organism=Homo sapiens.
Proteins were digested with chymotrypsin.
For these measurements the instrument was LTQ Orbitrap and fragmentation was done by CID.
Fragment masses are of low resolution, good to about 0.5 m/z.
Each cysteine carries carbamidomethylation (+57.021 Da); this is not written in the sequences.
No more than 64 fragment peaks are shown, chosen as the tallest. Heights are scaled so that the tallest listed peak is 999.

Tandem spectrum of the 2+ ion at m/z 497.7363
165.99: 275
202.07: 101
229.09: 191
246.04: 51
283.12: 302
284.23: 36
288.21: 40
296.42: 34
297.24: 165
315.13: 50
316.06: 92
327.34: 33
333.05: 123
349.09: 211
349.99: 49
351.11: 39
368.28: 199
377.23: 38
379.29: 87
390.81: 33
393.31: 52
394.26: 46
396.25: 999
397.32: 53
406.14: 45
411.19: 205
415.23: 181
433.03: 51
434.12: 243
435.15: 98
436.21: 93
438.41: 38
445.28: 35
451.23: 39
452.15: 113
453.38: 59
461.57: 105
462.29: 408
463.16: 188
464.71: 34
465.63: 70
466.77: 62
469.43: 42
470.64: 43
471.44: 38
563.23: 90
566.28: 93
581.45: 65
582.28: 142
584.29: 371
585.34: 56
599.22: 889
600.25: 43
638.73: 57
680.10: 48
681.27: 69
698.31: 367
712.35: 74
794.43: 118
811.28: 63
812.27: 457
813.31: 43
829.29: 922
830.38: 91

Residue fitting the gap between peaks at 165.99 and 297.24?
The spacing comes out at 131.25. That corresponds to methionine (M), residue mass 131.04.

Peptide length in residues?
Peptide length = 9 residues.

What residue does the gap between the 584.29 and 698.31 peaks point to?
Gap of 114.02 observed, consistent with residue mass 114.04 for asparagine (N).

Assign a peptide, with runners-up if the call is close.
PGQITSNMF [99%]

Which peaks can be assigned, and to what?
165.99 y1
283.12 b3
297.24 y2
396.25 b4
397.32 b4+i
411.19 y3
566.28 b6-H2O
582.28 y5-NH3
584.29 b6
585.34 b6+i
599.22 y5
600.25 y5+i
681.27 b7-NH3
698.31 b7
712.35 y6
811.28 b8-H2O
829.29 b8
830.38 b8+i

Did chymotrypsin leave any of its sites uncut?
None present.

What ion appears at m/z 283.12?
m/z 283.12 represents b3, namely the first 3 residues (PGQ), charge 1+.

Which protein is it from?
Serine protease 1 (PRSS1, P00760, Bos taurus), residues 176 to 184.

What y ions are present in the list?
y1, y2, y3, y5 and y6.